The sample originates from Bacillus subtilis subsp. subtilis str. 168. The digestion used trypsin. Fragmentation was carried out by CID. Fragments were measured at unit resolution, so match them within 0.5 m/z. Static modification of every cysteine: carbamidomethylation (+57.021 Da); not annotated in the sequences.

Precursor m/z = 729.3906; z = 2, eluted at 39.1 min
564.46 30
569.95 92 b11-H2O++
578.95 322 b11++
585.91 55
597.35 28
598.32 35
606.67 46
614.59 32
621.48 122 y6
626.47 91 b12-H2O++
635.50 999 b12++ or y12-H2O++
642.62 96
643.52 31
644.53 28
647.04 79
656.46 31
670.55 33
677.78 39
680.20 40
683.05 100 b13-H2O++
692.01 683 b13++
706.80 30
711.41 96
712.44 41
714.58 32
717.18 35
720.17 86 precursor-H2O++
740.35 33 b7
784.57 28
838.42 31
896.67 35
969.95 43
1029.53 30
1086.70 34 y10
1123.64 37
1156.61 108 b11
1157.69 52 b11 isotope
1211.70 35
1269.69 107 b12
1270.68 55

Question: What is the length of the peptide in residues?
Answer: Number of residues: 14.

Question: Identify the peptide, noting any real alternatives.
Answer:
* AVSNPDRPFTAIIG | 0.99